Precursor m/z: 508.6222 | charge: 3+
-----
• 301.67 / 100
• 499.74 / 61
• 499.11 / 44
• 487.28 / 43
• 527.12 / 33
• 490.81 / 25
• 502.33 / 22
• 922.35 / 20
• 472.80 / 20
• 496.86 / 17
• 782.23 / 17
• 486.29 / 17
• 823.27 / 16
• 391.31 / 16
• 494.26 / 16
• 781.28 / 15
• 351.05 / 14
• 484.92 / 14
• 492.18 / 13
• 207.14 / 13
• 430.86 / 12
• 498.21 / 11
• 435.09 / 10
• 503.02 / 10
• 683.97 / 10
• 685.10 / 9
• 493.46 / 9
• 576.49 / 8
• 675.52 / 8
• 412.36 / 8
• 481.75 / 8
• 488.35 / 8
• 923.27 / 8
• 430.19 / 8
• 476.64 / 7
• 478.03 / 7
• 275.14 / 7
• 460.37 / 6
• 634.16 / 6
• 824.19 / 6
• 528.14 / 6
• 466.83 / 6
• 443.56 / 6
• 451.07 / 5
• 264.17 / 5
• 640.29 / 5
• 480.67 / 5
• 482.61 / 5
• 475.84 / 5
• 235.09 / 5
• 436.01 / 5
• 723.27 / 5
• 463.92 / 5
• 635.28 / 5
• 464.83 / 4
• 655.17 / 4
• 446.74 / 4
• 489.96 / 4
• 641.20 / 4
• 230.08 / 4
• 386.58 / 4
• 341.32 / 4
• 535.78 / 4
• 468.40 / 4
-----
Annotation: b3^2 at 301.67, b4^2 at 351.05, y8^2 at 412.36, y4 at 430.19, b6^2 at 435.09, b2 at 487.28, b2 isotope at 488.35, b7^2 at 499.74, y5 at 527.12, y5 isotope at 528.14, b9^2 at 576.49, y6 at 655.17, b11^2 at 675.52, b5-NH3 at 781.28, y8 at 823.27, y8 isotope at 824.19, y9 at 922.35, y9 isotope at 923.27
Call: (tmt)-RTDVPAQPGPTR
Assignment confidence: very high, 99%
PTMs: a TMT 6/10/11-plex tag on the N-terminus
Monoisotopic mass: 1522.8419 Da
From protein: Tripartite motif-containing protein 46 (TRIM46, Q7Z4K8)
Residues: 468-479
Species: Homo sapiens
Residues the ladder does not order: R1-T2, P5-A6, P10-T11

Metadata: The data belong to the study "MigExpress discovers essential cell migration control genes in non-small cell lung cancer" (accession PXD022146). Source organism: Homo sapiens. Experimental condition: material: cultured cells (cell lysate); medium: RPMI with 10% FBS. The digesting enzyme was trypsin. Data were collected with CID fragmentation on Orbitrap Fusion Lumos. Fragment m/z values are accurate only to about 0.5.